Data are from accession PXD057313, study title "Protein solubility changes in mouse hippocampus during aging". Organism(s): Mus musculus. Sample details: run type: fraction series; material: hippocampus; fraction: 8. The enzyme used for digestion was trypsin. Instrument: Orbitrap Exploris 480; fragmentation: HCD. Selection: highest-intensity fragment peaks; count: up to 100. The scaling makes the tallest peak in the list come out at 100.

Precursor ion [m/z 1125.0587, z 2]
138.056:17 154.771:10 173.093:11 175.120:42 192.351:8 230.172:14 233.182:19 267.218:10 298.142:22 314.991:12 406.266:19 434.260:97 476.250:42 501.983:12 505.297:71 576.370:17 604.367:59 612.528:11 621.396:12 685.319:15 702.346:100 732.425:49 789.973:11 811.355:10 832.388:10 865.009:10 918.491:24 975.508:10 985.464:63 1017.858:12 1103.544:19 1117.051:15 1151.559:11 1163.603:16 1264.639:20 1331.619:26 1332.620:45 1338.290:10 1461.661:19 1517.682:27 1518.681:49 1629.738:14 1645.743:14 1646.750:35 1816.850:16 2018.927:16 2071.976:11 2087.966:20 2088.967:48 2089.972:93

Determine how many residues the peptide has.
Residues: 19.

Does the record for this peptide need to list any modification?
Yes, this peptide has a TMTpro tag on the N-terminus.

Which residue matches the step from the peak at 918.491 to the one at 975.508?
With a residue mass of 57.021, glycine (G) matches the gap of 57.017.

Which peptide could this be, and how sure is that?
[+304.2071]-EAVQGEGTSTPGEPEATER
Est. probability: 99%

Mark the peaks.
175.120 y1
476.250 y4
702.346 y6
985.464 y9
1331.619 y13
1517.682 y15
1645.743 y16
434.260 b1
505.297 b2
604.367 b3
732.425 b4
918.491 b6
975.508 b7
1163.603 b9
1264.639 b10
685.319 y6-NH3
406.266 a1
576.370 a3
173.093 internal AT
298.142 internal PEA

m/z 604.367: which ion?
m/z 604.367: b3, the first 3 residues (EAV), charge 1+.

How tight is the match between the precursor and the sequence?
The calculated m/z comes out at 1125.0463, for an error of +11.0 ppm.